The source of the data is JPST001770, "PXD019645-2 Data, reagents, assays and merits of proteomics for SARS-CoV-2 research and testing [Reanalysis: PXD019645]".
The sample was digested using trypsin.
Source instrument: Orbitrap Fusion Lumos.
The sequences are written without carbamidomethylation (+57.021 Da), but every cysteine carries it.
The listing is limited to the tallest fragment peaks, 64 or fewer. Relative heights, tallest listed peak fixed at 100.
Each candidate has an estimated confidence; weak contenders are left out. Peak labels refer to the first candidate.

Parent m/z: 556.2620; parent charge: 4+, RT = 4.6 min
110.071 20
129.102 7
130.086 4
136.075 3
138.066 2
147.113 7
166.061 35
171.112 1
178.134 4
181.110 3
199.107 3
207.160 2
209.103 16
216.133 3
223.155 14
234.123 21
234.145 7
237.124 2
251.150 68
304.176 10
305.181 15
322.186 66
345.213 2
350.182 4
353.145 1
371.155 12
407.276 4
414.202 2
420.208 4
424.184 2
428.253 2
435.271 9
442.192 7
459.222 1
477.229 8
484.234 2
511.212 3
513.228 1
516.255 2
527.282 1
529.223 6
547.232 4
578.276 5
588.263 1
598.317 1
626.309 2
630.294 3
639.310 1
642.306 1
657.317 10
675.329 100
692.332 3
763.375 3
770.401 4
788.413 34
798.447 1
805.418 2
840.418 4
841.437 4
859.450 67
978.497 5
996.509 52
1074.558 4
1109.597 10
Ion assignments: nothing assigned
Possible peptides: no reliable match
Observed mass: 2221.019 Da
Some peaks fit a peptide that may have been co-isolated: IHALPTGDASK, charge 2, m/z 555.30; its peaks: 147.113 y1 | 234.145 y2 | 251.150 b2 | 305.181 y3 | 322.186 b3 | 420.208 y4 | 435.271 b4 | 477.229 y5 | 578.276 y6 | 675.329 y7 | 788.413 y8 | 805.418 b8 | 859.450 y9 | 996.509 y10